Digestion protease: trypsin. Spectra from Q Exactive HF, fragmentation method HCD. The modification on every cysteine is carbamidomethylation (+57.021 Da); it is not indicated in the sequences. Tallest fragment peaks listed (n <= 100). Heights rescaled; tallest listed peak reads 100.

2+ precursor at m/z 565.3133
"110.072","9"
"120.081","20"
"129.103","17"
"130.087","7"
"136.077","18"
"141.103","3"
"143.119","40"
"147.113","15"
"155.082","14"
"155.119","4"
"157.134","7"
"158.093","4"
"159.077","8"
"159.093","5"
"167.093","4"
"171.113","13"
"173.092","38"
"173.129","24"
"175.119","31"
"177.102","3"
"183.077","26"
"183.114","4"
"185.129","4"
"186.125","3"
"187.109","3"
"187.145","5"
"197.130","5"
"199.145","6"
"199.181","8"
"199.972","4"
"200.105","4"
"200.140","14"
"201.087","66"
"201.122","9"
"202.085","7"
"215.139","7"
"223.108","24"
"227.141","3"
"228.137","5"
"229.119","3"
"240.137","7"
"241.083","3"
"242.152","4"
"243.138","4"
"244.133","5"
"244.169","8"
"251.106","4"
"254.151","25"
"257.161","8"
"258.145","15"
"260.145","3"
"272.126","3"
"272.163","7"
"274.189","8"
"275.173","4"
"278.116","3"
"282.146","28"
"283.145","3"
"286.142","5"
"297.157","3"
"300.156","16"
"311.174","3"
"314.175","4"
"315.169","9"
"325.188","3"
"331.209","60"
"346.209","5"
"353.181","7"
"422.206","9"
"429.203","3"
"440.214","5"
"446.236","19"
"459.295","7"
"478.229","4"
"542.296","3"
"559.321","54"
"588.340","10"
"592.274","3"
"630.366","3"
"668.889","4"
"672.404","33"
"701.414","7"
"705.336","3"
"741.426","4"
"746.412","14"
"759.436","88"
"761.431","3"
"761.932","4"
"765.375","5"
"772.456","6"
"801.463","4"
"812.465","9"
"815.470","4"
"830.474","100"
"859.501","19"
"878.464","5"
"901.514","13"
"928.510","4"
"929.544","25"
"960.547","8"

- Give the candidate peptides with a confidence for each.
  EAVASIIDGVR
Assignment confidence: 99%

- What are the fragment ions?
  830.474	y8
759.436	y7
201.087	b2
331.209	y3
559.321	y5
143.119	internal-AV-CO
173.092	a2
672.404	y6
175.119	y1
282.146	b3-H2O
183.077	b2-H2O
929.544	y9
173.129	internal-SI-CO
446.236	y4
300.156	b3
258.145	internal-VAS
171.113	internal-AV
812.465	y8-H2O
201.122	internal-SI
274.189	y2
257.161	y2-NH3
159.077	internal-AS
353.181	b4-H2O
240.137	internal-VAS-H2O
272.163	a3
440.214	b5-H2O
286.142	internal-IDG
741.426	y7-H2O
158.093	y1-NH3
183.114	internal-SI-H2O
242.152	internal-AVA
272.126	internal-DGV
229.119	internal-ID
542.296	y5-NH3

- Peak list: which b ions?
  b2 and b3.

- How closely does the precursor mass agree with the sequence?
  m/z calculated: 565.3142. Resulting error: -1.6 ppm.